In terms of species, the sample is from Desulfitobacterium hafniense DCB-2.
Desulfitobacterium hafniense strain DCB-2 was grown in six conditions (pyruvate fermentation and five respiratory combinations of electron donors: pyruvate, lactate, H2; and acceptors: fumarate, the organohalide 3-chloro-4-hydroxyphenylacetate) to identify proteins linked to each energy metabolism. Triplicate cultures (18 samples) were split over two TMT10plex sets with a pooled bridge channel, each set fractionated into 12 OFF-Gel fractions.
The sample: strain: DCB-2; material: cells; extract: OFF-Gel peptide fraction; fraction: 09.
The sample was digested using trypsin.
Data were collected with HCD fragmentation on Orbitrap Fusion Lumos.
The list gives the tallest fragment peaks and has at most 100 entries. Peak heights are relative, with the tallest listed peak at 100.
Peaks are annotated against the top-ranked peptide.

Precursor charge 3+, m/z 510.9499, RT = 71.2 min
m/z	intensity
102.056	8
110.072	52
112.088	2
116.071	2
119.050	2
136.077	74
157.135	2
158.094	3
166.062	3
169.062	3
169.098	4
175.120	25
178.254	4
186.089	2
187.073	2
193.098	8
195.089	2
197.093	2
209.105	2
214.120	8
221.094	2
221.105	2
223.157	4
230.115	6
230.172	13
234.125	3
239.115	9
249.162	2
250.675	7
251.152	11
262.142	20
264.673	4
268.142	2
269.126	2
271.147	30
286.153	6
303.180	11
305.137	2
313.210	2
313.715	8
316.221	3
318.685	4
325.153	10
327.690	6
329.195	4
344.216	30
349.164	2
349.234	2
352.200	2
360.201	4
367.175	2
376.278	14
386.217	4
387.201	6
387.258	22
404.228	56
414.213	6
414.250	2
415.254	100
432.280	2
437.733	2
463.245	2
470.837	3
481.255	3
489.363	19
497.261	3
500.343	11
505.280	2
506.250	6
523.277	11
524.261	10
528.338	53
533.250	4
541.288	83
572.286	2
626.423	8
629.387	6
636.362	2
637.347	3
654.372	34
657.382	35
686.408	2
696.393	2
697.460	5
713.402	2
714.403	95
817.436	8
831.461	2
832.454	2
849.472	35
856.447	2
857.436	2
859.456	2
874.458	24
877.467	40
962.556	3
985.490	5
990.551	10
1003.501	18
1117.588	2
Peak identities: 102.056 -> imm(E), 110.072 -> imm(H), 112.088 -> imm(R-NH3), 136.077 -> imm(Y), 158.094 -> y1-NH3+, 169.062 -> internal EG-H2O, 175.120 -> y1+, 187.073 -> internal EG, 193.098 -> internal GY-CO, 221.094 -> internal GY, 221.105 -> internal HT-H2O, 223.157 -> internal LH-CO, 230.115 -> internal TQ, 230.172 -> tag ion, 239.115 -> internal HT, 251.152 -> internal LH, 262.142 -> y4-H2O++, 271.147 -> y4++, 286.153 -> y2-NH3+, 303.180 -> y2+, 316.221 -> a1+, 318.685 -> y5-H2O++, 327.690 -> y5++, 344.216 -> b1+, 349.164 -> internal HTQ-H2O, 352.200 -> internal LHT, 367.175 -> internal HTQ, 386.217 -> y3-H2O+, 387.201 -> y3-NH3+, 387.258 -> a2+, 404.228 -> y3+, 414.213 -> internal YLH, 415.254 -> b2+, 437.733 -> y7++, 500.343 -> a3+, 523.277 -> y4-H2O+, 524.261 -> y4-NH3+, 528.338 -> b3+, 541.288 -> y4+, 629.387 -> a4+, 636.362 -> y5-H2O+, 637.347 -> y5-NH3+, 654.372 -> y5+, 657.382 -> b4+, 686.408 -> a5+, 696.393 -> b5-H2O+, 714.403 -> b5+, 817.436 -> y6+, 849.472 -> a6+, 856.447 -> y7-H2O+, 857.436 -> y7-NH3+, 859.456 -> b6-H2O+, 874.458 -> y7+, 877.467 -> b6+, 962.556 -> a7+, 985.490 -> y8-H2O+, 990.551 -> b7+, 1003.501 -> y8+
Rank 1: [TMT6plex]-NAIEGYLHTQR [99%]
Modified residues: a TMT 6/10/11-plex tag on the N-terminus | Chemical formula: C64[13C]4H108N19[15N]O20 | Theoretical neutral mass: 1529.8153 Da | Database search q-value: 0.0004 | Protein match: Chromosome segregation ATPase-like protein (Dhaf_0670, B8FVU9) | Stretches of unproven order: none